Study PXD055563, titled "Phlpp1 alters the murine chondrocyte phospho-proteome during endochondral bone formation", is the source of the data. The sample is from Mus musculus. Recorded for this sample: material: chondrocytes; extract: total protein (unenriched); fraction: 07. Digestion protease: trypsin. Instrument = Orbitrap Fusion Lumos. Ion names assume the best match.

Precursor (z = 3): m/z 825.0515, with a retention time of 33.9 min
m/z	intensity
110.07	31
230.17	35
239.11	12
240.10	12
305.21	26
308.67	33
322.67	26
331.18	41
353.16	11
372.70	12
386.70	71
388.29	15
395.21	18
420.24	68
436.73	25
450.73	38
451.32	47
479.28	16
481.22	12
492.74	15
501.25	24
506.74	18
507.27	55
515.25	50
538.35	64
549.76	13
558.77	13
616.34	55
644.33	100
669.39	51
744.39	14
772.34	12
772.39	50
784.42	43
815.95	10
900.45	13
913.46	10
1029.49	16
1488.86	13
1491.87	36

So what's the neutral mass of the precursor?
The neutral mass is 2472.133 Da, from (m/z − 1.00728) × 3.

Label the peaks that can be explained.
451.32 y1, 538.35 y2, 669.39 y3, 784.42 y4, 913.46 y5, 420.24 b1, 507.27 b2, 644.33 b3, 322.67 b3^2, 772.39 b4, 386.70 b4^2, 900.45 b5, 450.73 b5^2, 1029.49 b6, 515.25 b6^2, 558.77 b7^2, 506.74 b6-17^2, 549.76 b7-18^2, 772.34 b11-17^2, 479.28 a2, 616.34 a3, 744.39 a4, 353.16 internal SHQ, 481.22 internal SHQQ, 110.07 imm H, 305.21 intact tag

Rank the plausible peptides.
(+304.21)-DSHQQESTNNDEDMSK(+304.21)
P(correct): 0.99

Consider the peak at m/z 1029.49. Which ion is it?
m/z 1029.49 is b6: the first 6 residues (DSHQQE), charge 1+.